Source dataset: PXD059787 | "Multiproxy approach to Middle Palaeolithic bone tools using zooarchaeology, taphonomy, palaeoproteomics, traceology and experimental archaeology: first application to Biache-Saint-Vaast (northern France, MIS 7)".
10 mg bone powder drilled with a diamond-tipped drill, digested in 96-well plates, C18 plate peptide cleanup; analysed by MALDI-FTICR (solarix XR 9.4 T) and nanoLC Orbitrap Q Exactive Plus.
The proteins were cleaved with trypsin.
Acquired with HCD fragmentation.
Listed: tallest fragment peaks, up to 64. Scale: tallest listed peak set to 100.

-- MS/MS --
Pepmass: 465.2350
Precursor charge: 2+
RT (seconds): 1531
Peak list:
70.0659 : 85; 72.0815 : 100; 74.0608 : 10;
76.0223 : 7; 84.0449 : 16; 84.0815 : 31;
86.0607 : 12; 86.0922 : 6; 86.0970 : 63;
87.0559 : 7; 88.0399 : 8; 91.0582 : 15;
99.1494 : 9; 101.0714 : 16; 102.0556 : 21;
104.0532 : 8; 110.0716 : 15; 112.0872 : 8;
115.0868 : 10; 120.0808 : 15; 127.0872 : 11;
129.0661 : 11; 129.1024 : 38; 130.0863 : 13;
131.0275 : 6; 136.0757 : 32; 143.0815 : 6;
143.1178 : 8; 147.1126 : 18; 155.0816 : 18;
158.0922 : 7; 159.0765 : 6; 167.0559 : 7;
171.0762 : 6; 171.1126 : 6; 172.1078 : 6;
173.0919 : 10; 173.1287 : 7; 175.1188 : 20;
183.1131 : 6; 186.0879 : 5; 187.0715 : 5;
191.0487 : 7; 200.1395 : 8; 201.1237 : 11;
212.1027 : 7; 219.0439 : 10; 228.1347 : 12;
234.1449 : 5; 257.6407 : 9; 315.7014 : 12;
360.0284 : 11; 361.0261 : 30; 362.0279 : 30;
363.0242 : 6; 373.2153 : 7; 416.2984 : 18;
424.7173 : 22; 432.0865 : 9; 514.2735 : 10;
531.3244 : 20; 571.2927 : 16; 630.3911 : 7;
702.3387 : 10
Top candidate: AGVMGPAGNR
Probability correct: 95%
Modified residues: none
Elemental formula: C37H64N14O12S
Calculated mass: 928.4549 Da
Precursor mass error: +0.6 ppm
Matched intensity: 33%
Residues whose order the peaks leave open: A1-G2, P6-N9
Matched peaks: {"imm(V)": 72.0815, "imm(P)": 70.0659, "y1": 175.1188, "y6": 571.2927, "a2": 101.0714, "b3": 228.1347, "b2": 129.0661, "y5": 514.2735, "y7": 702.3387, "y5++": 257.6407, "a3": 200.1395, "imm(M)": 104.0532, "imm(R-NH3)": 112.0872, "y1-NH3": 158.0922, "imm(N)": 87.0559}